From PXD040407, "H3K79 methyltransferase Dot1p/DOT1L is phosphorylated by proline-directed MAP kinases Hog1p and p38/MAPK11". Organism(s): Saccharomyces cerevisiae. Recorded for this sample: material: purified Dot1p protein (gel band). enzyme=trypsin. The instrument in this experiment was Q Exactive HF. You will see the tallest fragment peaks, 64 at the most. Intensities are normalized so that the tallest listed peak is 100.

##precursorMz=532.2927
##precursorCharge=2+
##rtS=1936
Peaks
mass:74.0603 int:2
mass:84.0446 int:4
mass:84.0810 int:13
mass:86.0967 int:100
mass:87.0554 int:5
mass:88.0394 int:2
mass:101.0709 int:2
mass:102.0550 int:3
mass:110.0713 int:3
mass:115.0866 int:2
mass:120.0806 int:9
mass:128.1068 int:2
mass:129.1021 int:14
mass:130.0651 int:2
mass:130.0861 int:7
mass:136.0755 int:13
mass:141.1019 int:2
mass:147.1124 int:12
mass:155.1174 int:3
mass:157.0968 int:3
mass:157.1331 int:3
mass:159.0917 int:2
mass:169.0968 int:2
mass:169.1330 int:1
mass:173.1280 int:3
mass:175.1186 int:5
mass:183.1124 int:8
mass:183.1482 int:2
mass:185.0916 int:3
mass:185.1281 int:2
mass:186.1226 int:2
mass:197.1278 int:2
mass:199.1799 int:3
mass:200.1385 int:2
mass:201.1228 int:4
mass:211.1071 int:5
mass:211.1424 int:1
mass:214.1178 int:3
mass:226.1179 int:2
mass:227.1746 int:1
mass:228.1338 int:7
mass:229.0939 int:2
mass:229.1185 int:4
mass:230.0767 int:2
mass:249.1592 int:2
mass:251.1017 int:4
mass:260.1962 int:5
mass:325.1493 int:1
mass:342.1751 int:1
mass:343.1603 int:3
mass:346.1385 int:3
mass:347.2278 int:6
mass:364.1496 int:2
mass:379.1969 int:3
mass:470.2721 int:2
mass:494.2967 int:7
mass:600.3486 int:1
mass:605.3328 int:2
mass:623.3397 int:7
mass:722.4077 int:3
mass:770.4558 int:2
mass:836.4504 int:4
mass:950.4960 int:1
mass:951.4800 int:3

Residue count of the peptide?
Length: 9 residues.

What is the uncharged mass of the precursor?
1062.571 Da. Working: subtract the proton mass 1.00728 from the m/z, then multiply by 2.

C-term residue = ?
Lysine (K).

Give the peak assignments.
y1: 147.1124
y2: 260.1962
y3: 347.2278
y4: 494.2967
y5: 623.3397
y6: 722.4077
y7: 836.4504
y8: 950.4960
b2: 228.1338
b3: 342.1751
y1-H2O: 129.1021
y1-NH3: 130.0861
y5-H2O: 605.3328
b2-NH3: 211.1071
b3-NH3: 325.1493
a2: 200.1385
internal SL-CO: 173.1280
internal SL-H2O: 183.1124
internal NV-CO: 186.1226
internal SL: 201.1228
internal NV: 214.1178
internal NN: 229.0939
internal VE: 229.1185
internal NVE: 343.1603
internal EFS-H2O: 346.1385
internal EFS: 364.1496
imm. E-H2O: 84.0446
imm. K-NH3: 84.0810
imm. L/I: 86.0967
imm. N: 87.0554
imm. E: 102.0550
imm. F: 120.0806

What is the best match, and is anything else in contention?
LNNVEFSLK (prob. 0.99)

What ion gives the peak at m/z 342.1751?
At m/z 342.1751: b3, corresponding to the first 3 residues (LNN), charge 1+.

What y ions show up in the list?
y1, y2, y3, y4, y5, y6, y7 and y8.

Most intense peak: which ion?
The signal at m/z 86.0967 corresponds to imm. L/I, namely the immonium ion of leucine or isoleucine.